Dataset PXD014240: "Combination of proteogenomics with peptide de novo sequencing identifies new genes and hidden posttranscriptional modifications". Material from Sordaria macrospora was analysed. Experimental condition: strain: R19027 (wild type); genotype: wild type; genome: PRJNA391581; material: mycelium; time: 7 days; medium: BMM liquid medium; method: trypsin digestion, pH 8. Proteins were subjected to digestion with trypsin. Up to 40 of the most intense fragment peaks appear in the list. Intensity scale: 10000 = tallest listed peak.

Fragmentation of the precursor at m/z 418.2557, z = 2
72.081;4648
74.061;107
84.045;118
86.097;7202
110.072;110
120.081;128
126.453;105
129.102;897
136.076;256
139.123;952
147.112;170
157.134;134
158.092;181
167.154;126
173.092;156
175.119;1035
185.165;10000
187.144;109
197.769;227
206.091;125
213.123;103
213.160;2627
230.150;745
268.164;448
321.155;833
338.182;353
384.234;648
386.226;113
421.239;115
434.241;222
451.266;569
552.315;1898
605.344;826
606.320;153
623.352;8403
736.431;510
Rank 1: VIATIYR - high, 99%
Elemental formula: C39H66N10O10
Mass error: +0.6 ppm
Taxon: Sordaria macrospora
Precursor neutral mass: 834.497 Da
Interpreted peaks: 185.165 [a2]; 623.352 [y5]; 86.097 [immonium L/I]; 72.081 [immonium V]; 213.160 [b2]; 552.315 [y4]; 175.119 [y1]; 321.155 [y2-NH3]; 605.344 [y5-H2O]; 451.266 [y3]; 736.431 [y6]; 338.182 [y2]; 136.076 [immonium Y]; 434.241 [y3-NH3]; 158.092 [y1-NH3]; 173.092 [int(AT)]; 606.320 [y5-NH3]; 74.061 [immonium T]